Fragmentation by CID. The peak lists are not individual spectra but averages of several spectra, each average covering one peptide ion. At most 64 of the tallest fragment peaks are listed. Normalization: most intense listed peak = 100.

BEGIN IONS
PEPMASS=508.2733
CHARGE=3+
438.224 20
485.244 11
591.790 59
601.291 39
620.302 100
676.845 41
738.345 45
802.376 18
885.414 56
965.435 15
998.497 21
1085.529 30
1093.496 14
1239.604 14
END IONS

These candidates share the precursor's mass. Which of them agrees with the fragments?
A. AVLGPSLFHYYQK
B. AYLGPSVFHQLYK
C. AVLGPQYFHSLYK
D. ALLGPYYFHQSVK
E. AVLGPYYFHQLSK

AVLGPSLFHYYQK, listed as A. The counts of b and y ions that match are 10 for A, 0 for B, 5 for C, 0 for D and 5 for E.

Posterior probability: 99%
Identified fragments:
438.22	y3
485.24	int. SLFH
591.79	y9^2
601.29	y4
620.30	y10^2
676.85	y11^2
738.35	y5
885.41	y6
998.50	y7
1085.53	y8
1239.60	y10